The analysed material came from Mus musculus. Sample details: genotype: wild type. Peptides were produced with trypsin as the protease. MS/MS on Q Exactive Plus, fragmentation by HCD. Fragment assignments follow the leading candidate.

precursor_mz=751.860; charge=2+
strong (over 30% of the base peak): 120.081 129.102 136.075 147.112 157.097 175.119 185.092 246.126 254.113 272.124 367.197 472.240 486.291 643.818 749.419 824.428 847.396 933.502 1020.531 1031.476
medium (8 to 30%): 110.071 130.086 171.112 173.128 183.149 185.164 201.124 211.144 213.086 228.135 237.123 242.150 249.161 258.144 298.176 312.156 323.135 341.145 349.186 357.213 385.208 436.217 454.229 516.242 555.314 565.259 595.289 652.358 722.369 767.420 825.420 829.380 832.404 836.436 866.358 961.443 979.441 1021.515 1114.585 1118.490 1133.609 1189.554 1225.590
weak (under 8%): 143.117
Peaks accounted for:
* 147.11 = y1 +K
* 565.26 = y5
* 866.36 = y8 +EGN[+0.9840]
* 979.44 = y9 +I
* 1189.55 = y11 +PI
* 595.29 = y11²⁺
* 643.82 = y12²⁺ +P
* 129.10 = y1-H2O
* 130.09 = y1-NH3
* 201.12 = y2-NH3
* 961.44 = y9-H2O
Best hit: TDPPIIEGN[+0.9840]MESAK
Confidence: more likely than not
Precursor neutral mass: 1501.705 Da